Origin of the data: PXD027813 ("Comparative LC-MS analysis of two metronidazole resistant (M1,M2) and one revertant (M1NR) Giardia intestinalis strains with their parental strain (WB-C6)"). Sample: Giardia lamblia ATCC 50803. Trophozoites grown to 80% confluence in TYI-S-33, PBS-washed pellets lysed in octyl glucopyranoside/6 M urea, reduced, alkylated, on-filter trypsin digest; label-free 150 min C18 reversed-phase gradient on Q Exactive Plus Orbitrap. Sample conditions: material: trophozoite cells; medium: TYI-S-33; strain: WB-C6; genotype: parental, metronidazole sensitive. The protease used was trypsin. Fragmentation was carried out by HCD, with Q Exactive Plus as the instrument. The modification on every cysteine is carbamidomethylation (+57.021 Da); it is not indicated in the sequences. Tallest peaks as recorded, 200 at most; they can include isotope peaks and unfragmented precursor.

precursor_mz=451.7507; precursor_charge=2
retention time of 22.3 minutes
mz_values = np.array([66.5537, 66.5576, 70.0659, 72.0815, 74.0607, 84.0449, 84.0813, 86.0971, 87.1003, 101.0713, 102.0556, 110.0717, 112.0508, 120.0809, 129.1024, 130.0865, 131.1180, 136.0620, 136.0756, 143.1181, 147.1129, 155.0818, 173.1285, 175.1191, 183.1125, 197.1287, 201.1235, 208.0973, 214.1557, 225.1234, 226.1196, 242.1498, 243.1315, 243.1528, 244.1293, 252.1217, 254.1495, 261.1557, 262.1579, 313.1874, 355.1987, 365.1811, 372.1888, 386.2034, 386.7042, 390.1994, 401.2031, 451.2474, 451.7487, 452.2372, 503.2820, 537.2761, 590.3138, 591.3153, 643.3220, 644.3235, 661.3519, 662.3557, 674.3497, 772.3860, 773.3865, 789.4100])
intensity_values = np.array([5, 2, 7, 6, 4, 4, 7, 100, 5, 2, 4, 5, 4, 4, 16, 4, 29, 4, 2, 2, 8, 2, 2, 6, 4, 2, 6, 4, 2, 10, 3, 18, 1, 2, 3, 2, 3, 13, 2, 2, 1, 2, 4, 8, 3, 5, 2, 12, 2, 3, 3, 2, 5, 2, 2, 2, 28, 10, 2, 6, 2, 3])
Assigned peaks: 147.1129 [y1+] | 261.1557 [y2+] | 390.1994 [y3+] | 503.2820 [y4+] | 590.3138 [y5+] | 661.3519 [y6+] | 789.4100 [y7+] | 242.1498 [b2+] | 313.1874 [b3+] | 129.1024 [y1-H2O+] | 130.0865 [y1-NH3+] | 244.1293 [y2-NH3+] | 372.1888 [y3-H2O+] | 772.3860 [y7-NH3+] | 386.2034 [y7-H2O++] | 225.1234 [b2-NH3+] | 214.1557 [a2+] | 451.7487 [p++] | 173.1285 [internal SL-CO] | 183.1125 [internal SL-H2O] | 201.1235 [internal SL] | 243.1315 [internal LE] | 401.2031 [internal ASLE] | 84.0449 [imm(E-H2O)] | 84.0813 [imm(K-NH3)] | 86.0971 [imm(L/I)] | 101.0713 [imm(Q)] | 102.0556 [imm(E)] | 87.1003 [imm(L/I) iso1] | 243.1528 [b2+ iso1] | 262.1579 [y2+ iso1] | 386.7042 [y7-H2O++ iso1] | 591.3153 [y5+ iso1] | 662.3557 [y6+ iso1] | 773.3865 [y7-NH3+ iso1]
Possible sequences:
1) LQASLENK (prob. 99%)
Modifications: none
Molecular formula: C38H67N11O14
Calculated monoisotopic mass: 901.4869 Da
Matched intensity: 71%
Cleavages seen: 7 of 7
Protein match: Translation elongation factor 1-beta (GL50803_0013561, A8BZ22)
Protein's organism: Giardia intestinalis
Residues whose order the peaks leave open: none